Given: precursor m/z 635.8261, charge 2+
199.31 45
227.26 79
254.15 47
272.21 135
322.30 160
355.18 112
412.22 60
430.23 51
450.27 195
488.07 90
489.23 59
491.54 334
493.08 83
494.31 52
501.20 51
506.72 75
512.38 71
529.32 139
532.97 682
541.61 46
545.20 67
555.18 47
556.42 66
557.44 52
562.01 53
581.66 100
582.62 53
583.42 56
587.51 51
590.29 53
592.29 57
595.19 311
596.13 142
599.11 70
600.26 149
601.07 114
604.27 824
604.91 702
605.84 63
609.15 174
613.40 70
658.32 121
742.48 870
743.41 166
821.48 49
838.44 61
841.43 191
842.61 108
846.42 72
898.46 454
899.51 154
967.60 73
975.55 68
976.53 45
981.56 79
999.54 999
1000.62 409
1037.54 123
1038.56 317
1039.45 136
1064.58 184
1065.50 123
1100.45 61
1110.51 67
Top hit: [+57.0215]-LTTGVEYQFR (likely)
Peak annotations: {"b(2)-18": 254.15, "b(2)": 272.21, "y(2)": 322.30, "b(3)-18": 355.18, "b(4)-18": 412.22, "b(4)": 430.23, "y(3)": 450.27, "b(5)": 529.32, "y(4)": 613.40, "b(6)": 658.32, "y(5)": 742.48, "y(5) 13C": 743.41, "b(7)": 821.48, "y(6)": 841.43, "y(6) 13C": 842.61, "y(7)": 898.46, "y(7) 13C": 899.51, "y(8)-18": 981.56, "y(8)": 999.54, "y(8) 13C": 1000.62}

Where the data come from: Biological source: Mus musculus. Sample details: material: heart ventricle lysate; treatment: anti-RyR2 antibody. Protease used: trypsin. These are CID spectra acquired on LTQ Orbitrap Discovery. MS2 resolution: low (0.5 m/z tolerance).